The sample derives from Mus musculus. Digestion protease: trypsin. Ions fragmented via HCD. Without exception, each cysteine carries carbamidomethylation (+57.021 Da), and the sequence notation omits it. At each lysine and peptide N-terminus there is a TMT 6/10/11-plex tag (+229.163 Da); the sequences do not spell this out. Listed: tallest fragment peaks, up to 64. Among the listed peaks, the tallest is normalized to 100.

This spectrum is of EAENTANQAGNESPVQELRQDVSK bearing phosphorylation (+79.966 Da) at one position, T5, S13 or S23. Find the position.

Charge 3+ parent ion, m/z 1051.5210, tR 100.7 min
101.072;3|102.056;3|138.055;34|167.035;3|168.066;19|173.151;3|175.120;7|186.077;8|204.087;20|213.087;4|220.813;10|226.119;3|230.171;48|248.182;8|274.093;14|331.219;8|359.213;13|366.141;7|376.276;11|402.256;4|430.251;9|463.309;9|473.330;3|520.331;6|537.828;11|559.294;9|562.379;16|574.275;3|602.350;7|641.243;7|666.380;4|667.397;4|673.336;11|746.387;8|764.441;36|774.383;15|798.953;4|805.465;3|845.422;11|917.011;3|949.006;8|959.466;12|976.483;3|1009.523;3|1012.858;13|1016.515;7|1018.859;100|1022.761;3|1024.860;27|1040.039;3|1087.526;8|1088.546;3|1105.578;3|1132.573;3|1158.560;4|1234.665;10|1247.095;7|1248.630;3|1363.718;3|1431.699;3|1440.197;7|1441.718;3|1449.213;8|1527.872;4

When tested against b5 at 774.383, b6 at 845.422 and b7 at 959.466, the placement at S13 holds and the placement at T5 does not. A fit to y7(2+) at 537.828, y3 at 562.379 and y11(2+) at 764.441 is obtained with S13 and not with S23. Position of the modification: S13. Written out: EAENTANQAGNES[Phospho]PVQELRQDVSK.

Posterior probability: 99%
Marked peaks:
m/z 1018.859: p-H3PO4(3+)
m/z 230.171: cleaved tag
m/z 764.441: y11(2+)
m/z 562.379: y3
m/z 774.383: b5
m/z 359.213: b1
m/z 959.466: b7
m/z 376.276: y1
m/z 537.828: y7(2+)
m/z 673.336: b4
m/z 845.422: b6
m/z 463.309: y2
m/z 559.294: b3
m/z 430.251: b2
m/z 949.006: y15-H3PO4(2+)
m/z 746.387: a5
m/z 331.219: a1
m/z 1087.526: b8
m/z 602.350: y8(2+)
m/z 1247.095: b21-H3PO4(2+)
m/z 666.380: y9(2+)
m/z 1527.872: y11
m/z 1158.560: b9
m/z 402.256: a2
m/z 798.953: y12-H3PO4(2+)
m/z 102.056: immonium E
m/z 1088.546: y17-H2O(2+)
m/z 805.465: y5
m/z 1248.630: y21-H3PO4(2+)
m/z 1105.578: y18-H3PO4(2+)
m/z 101.072: immonium Q